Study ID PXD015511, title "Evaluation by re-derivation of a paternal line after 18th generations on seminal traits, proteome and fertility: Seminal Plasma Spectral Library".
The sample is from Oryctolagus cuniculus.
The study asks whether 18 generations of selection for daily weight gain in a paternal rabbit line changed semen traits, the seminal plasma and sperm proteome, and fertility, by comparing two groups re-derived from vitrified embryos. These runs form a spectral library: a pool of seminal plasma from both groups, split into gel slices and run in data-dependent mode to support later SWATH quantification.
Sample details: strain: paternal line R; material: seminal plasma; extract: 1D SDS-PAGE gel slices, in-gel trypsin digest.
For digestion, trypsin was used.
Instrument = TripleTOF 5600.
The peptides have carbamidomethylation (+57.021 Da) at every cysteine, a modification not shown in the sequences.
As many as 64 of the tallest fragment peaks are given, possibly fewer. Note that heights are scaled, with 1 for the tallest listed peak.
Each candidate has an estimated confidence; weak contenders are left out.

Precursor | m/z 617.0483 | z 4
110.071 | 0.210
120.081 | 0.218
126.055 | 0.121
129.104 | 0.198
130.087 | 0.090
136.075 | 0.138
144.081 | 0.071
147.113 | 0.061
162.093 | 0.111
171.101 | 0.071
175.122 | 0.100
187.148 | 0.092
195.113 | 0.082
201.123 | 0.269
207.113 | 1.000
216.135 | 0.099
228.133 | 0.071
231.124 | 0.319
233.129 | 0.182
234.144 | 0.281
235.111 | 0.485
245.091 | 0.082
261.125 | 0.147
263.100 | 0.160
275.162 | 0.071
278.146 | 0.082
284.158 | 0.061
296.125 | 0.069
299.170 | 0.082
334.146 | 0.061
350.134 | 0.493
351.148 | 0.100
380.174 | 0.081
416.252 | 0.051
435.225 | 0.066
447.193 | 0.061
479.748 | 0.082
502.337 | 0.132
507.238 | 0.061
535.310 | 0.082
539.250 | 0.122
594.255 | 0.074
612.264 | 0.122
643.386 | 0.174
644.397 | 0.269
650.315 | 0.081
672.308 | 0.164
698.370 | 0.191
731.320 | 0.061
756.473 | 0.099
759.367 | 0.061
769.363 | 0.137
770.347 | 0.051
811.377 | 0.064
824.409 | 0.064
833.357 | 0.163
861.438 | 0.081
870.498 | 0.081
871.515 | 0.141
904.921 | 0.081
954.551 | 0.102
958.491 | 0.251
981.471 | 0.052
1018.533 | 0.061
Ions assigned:
* 147.113 = y1 +K
* 234.144 = y2 +S
* 535.310 = y5 +TSI
* 698.370 = y6 +Y
* 861.438 = y7 +Y
* 958.491 = y8 +P
* 479.748 = y8 2+
* 904.921 = y15 2+
* 235.111 = b2 +SF
* 350.134 = b3 +D
* 129.104 = y1-H2O
* 130.087 = y1-NH3
* 216.135 = y2-H2O
* 416.252 = y4-H2O
* 207.113 = a2
* 195.113 = int. PP
* 201.123 = int. SI
* 233.129 = int. PY-CO
* 261.125 = int. PY
* 263.100 = int. FD
* 612.264 = int. PYYTS
* 110.071 = Imm-H
* 120.081 = Imm-F
* 136.075 = Imm-Y
Sequence: SFDIPPPPM(+15.99)DEKHPYYTSISK (confidence 90%)
Mods: oxidation on M9
Calculated mass: 2464.1621 Da
Mass error: +0.8 ppm
Matched intensity: 56%
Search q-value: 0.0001
Order not shown by the fragments: S1-F2, I4-P6, P7-H13, T17-I19